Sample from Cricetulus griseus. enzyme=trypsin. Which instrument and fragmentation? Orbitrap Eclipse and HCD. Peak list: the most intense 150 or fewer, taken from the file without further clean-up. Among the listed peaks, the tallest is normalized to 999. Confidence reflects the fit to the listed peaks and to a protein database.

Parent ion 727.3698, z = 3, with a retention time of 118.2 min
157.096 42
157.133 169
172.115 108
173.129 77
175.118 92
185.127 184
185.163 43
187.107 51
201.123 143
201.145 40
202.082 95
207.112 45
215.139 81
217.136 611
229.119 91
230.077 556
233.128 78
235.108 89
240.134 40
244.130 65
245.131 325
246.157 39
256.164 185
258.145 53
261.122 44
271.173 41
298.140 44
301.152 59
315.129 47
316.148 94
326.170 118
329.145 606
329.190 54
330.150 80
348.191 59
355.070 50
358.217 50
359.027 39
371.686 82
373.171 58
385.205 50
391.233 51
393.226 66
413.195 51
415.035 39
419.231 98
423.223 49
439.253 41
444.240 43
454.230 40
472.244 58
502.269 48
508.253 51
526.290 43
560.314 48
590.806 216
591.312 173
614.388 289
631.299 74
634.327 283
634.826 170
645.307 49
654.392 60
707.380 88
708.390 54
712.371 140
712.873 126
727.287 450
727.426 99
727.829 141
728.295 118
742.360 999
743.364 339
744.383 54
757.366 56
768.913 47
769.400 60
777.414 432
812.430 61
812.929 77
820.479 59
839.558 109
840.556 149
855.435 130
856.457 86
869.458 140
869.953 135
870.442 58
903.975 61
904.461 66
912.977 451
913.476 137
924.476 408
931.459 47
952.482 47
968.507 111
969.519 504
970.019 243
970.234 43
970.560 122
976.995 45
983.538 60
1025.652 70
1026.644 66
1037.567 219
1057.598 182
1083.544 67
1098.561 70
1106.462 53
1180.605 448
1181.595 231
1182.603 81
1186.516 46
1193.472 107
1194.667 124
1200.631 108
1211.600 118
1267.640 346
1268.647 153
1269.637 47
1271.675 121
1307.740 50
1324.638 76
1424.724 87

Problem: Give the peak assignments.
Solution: 175.118: y1 | 202.082: a2 | 230.077: b2 | 240.134: int. SLG-H2O | 244.130: int. GVS | 246.157: y2 | 258.145: int. SLG | 298.140: int. LDS-H2O | 301.152: a3 | 316.148: int. LDS | 326.170: int. PDL | 329.145: b3 | 330.150: b3 13C | 371.686: y6^2 | 373.171: int. DSLG | 393.226: y3 | 439.253: int. PDLL | 508.253: y4 | 590.806: y10^2 | 591.312: y10^2 13C | 634.327: y11^2 | 634.826: y11^2 13C | 645.307: y5 | 712.371: y13^2 | 712.873: y13^2 13C | 742.360: y6 | 743.364: y6 13C | 757.366: b7 | 768.913: y14^2 | 812.430: y15^2 | 812.929: y15^2 13C | 855.435: y7 | 1083.544: y9 | 1180.605: y10 | 1267.640: y11 | 1268.647: y11 13C

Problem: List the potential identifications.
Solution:
1) NDVLDSLGVSPDLLPHDFAR | near certain

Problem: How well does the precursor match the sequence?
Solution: The m/z should be 727.3709 in theory, so the error is -1.5 ppm.

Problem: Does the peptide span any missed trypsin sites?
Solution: There are none.